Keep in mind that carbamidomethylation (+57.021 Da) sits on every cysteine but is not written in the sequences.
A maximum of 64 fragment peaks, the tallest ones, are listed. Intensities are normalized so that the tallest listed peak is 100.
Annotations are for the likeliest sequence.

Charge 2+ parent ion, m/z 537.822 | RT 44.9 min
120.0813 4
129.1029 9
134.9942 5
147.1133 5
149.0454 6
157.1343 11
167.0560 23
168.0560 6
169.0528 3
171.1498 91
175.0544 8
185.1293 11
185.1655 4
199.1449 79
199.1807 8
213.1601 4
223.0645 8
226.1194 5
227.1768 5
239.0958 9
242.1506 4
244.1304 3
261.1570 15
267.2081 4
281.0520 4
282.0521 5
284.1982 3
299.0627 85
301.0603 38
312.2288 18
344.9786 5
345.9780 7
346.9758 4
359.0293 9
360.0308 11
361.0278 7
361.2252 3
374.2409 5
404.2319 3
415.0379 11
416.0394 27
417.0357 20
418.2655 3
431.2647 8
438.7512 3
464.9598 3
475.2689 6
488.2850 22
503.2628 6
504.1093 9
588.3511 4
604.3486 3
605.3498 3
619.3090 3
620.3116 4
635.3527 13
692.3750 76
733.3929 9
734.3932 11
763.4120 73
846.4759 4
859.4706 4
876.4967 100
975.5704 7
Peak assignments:
y1	147.1133
y2	261.1570
y3	374.2409
y4	431.2647
y5	488.2850
y6	635.3527
y7	692.3750
y8	763.4120
y9	876.4967
y9++	438.7512
y10	975.5704
b2	199.1449
b3	312.2288
y1-H2O	129.1029
y2-NH3	244.1304
y9-NH3	859.4706
a2	171.1498
internal-LA-CO	157.1343
internal-LA	185.1293
internal-VL-CO	185.1655
internal-VL	213.1601
internal-LAG	242.1506
internal-VLA	284.1982
imm F	120.0813
Ranking:
#1 VVLAGFGGLNK | confident, 99%
Modifications: none; Calculated monoisotopic mass: 1073.6233 Da; Share of listed intensity explained: 59%; From protein: Synaptic vesicle membrane protein VAT-1 homolog-like (VAT1L, Q9HCJ6); Position in protein: 45-55; Species: Homo sapiens; Stretches of unproven order: none

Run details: The material is from Homo sapiens. Precursor fragmentation: HCD.